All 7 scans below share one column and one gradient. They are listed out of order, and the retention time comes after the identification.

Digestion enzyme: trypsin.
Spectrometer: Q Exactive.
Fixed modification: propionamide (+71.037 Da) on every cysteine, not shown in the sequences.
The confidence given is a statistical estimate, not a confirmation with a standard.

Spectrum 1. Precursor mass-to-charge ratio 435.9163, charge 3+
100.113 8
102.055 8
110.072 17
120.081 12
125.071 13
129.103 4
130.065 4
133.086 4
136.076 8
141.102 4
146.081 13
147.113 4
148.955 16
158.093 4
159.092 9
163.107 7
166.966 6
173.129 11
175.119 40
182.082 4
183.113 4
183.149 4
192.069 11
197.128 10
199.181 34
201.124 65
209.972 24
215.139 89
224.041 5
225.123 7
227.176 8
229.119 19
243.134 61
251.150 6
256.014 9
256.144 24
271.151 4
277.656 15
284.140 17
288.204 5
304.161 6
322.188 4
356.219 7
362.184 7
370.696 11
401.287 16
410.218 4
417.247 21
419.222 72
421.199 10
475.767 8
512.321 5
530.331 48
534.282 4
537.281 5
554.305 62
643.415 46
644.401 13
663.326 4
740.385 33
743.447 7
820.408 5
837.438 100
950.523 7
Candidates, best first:
#1 IELLPWHLER, 99%
Annotation:
837.438 → y6
215.139 → a2
419.222 → y6++
554.305 → y4
243.134 → b2
175.119 → y1
199.181 → internal LL-CO
740.385 → y5
256.144 → internal PW-CO
417.247 → y3
284.140 → internal PW
110.072 → immonium H
277.656 → y4++
370.696 → y5++
421.199 → internal PWH
159.092 → immonium W
227.176 → internal LL
102.055 → immonium E
475.767 → y7++
225.123 → b2-H2O
950.523 → y7
362.184 → y5-NH3++
356.219 → b3
304.161 → y2
251.150 → internal HL
820.408 → y6-NH3
537.281 → y4-NH3
410.218 → y6-H2O++
663.326 → internal PWHLE
534.282 → internal LPWH
158.093 → y1-NH3
RT: 44.2 min

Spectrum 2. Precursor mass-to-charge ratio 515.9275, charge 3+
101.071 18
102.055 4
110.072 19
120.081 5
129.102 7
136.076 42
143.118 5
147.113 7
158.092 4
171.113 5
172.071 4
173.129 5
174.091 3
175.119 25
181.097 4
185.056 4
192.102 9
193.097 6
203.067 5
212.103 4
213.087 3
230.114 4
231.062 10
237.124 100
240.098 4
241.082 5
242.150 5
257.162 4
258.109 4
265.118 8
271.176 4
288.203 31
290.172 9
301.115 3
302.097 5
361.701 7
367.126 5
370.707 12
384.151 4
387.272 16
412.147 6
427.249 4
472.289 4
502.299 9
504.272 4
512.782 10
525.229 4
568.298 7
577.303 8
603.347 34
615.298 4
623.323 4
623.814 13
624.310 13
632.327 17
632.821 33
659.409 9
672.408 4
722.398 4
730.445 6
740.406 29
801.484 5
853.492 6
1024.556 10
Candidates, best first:
#1 TYQEGNLHTDVLR, 99%
Annotation:
237.124 → a2
136.076 → immonium Y
603.347 → y5
632.821 → y11-NH3++
288.203 → y2
740.406 → y6
175.119 → y1
110.072 → immonium H
101.071 → immonium Q
632.327 → y11-H2O++
387.272 → y3
370.707 → y6++
1024.556 → y9
512.782 → y9++
502.299 → y4
577.303 → y10++
265.118 → b2
568.298 → y10-H2O++
361.701 → y6-H2O++
853.492 → y7
158.092 → y1-NH3
271.176 → y2-NH3
230.114 → internal QE-CO
172.071 → internal GN
427.249 → y7++
102.055 → immonium E
258.109 → internal QE
504.272 → y9-NH3++
240.098 → internal QE-H2O
722.398 → y6-H2O
301.115 → internal EGN
RT: 24.6 min

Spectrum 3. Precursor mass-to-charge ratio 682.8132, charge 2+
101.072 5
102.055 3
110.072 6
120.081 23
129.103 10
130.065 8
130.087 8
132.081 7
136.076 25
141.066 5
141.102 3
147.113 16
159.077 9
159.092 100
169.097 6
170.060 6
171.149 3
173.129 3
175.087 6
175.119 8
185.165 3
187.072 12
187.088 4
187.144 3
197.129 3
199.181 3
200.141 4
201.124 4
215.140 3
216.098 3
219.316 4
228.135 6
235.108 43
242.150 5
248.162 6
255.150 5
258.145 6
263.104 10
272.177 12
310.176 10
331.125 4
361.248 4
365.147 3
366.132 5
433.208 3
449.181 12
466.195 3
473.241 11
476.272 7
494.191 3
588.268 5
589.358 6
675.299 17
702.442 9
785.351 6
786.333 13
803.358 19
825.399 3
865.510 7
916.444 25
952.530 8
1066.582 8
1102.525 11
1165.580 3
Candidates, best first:
#1 DFWLQSDYYK, 99%
Annotation:
159.092 → immonium W
235.108 → a2
136.076 → immonium Y
916.444 → y7
120.081 → immonium F
803.358 → y6
675.299 → y5
147.113 → y1
786.333 → y6-NH3
449.181 → b3
473.241 → y3
1102.525 → y8
310.176 → y2
129.103 → y1-H2O
263.104 → b2
130.087 → y1-NH3
785.351 → y6-H2O
366.132 → internal SDY
588.268 → y4
242.150 → internal LQ
101.072 → immonium Q
331.125 → internal QSD
216.098 → internal QS
494.191 → internal QSDY
Further peaks fit a co-eluting peptide: GELNSYLIDITK, charge 2, m/z 683.37; its peaks: b2 187.072, y2 248.162, y3 361.248, y4 476.272, y5 589.358, y6 702.442, y7 865.510, y9 1066.582
RT: 44.6 min

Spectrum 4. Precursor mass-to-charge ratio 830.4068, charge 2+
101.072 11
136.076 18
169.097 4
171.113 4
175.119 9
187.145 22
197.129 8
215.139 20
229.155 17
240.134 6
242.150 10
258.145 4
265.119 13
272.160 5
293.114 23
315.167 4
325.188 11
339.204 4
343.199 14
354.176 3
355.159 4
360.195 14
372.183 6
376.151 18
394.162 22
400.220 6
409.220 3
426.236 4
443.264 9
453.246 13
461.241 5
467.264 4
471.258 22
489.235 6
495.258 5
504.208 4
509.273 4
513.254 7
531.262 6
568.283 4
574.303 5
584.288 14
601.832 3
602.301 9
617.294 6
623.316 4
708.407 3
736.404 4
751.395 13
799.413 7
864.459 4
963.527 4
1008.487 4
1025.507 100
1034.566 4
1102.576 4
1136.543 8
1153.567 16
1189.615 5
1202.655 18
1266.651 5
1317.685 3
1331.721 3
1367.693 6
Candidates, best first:
#1 YETLQPEYNLYAR, 99%
Annotation:
1025.507 → y8
293.114 → b2
187.145 → internal TL-CO
394.162 → b3
215.139 → internal TL
376.151 → b3-H2O
136.076 → immonium Y
1153.567 → y9
343.199 → internal TLQ
265.119 → a2
325.188 → internal TLQ-H2O
101.072 → immonium Q
242.150 → internal LQ
175.119 → y1
1136.543 → y9-NH3
197.129 → internal TL-H2O
513.254 → y8++
799.413 → y6
617.294 → b5-H2O
1367.693 → y11
489.235 → b4-H2O
1266.651 → y10
568.283 → y9-H2O++
339.204 → internal LQP
355.159 → internal QPE
504.208 → internal PEYN
1008.487 → y8-NH3
409.220 → y3
RT: 35.5 min

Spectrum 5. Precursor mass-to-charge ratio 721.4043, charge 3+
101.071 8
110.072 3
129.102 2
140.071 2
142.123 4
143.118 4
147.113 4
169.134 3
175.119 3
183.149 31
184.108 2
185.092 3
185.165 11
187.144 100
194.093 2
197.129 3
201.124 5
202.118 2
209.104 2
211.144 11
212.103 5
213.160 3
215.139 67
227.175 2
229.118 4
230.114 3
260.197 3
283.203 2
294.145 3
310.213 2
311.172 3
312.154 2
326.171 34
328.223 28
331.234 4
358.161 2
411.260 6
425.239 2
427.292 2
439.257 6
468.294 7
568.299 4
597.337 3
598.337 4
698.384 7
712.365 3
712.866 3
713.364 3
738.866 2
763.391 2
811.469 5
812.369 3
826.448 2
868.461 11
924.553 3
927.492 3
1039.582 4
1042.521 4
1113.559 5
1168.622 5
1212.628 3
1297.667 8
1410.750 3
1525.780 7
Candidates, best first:
#1 TILVPIDIEEDLLTEHALK, 99%
Annotation:
187.144 → a2
215.139 → b2
326.171 → internal PID
183.149 → internal PI-CO
328.223 → b3
211.144 → internal PI
868.461 → y15++
185.165 → internal LV-CO
1297.667 → y11
698.384 → y6
468.294 → y4
1525.780 → y13
439.257 → internal PIDI
1168.622 → y10
201.124 → internal ID-CO
811.469 → y7
331.234 → y3
568.299 → internal PIDIE
1039.582 → y9
147.113 → y1
229.118 → internal ID
197.129 → b2-H2O
924.553 → y8
213.160 → internal LV
1410.750 → y12
110.072 → immonium H
597.337 → y5
260.197 → y2
763.391 → y13++
310.213 → b3-H2O
209.104 → internal HA
427.292 → b4
358.161 → internal DIE
425.239 → internal VPID
227.175 → internal IL
129.102 → y1-H2O
RT: 54.6 min

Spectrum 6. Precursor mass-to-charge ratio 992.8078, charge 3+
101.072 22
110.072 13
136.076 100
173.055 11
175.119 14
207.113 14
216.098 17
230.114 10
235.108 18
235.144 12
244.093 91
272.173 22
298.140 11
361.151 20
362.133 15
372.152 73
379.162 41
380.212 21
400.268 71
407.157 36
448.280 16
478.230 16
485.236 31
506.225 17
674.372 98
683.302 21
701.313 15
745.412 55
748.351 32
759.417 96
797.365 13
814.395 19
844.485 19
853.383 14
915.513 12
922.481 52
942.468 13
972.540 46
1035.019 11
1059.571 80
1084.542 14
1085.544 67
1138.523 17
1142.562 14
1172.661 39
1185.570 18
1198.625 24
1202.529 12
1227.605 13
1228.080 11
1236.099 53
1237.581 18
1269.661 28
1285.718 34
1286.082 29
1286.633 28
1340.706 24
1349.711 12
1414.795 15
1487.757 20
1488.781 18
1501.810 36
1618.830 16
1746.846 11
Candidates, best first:
#1 GDAYVTSDVGQHQMFAALYYPFDKPR, 99%
Annotation:
136.076 → immonium Y
759.417 → y6
244.093 → b3
400.268 → y3
1085.544 → y8
1236.099 → y21++
922.481 → y7
379.162 → a4
407.157 → b4
1269.661 → y10
1340.706 → y11
1198.625 → y9
101.072 → immonium Q
272.173 → y2
380.212 → y6++
1487.757 → y12
1185.570 → y20++
235.108 → internal AY
506.225 → b5
216.098 → a3
478.230 → a5
207.113 → internal AY-CO
175.119 → y1
1084.542 → y18++
942.468 → y15++
110.072 → immonium H
173.055 → b2
1035.019 → y17++
Further peaks fit a co-eluting peptide: NEQISELLSGAVAPETLSK, charge 2, m/z 993.53; its peaks: b3 372.152, y4 448.280, b4 485.236, y6 674.372, b6 701.313, y7 745.412, b7 814.395, y9 915.513, y10 972.540, y11 1059.571, y12 1172.661, y15 1501.810
RT: 46.8 min

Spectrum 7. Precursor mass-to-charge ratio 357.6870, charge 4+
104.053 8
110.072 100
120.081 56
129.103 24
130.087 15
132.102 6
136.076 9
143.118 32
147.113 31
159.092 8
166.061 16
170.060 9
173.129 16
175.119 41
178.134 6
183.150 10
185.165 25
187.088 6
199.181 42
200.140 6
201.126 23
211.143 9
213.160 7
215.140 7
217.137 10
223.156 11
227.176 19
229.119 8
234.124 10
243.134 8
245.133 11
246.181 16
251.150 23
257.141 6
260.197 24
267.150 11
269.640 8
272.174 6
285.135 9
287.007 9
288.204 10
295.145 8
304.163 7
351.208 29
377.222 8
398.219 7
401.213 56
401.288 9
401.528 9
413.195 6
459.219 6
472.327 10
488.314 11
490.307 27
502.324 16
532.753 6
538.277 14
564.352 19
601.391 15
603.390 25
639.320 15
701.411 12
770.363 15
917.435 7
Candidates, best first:
#1 LLHFFMTHPER, 99%
Annotation:
110.072 → immonium H
401.213 → y3
120.081 → immonium F
199.181 → a2
175.119 → y1
227.176 → b2
770.363 → y6
639.320 → y5
538.277 → y4
104.053 → immonium M
269.640 → y4++
398.219 → internal LHF
304.163 → y2
917.435 → y7
459.219 → y7++
532.753 → y8++
RT: 31.8 min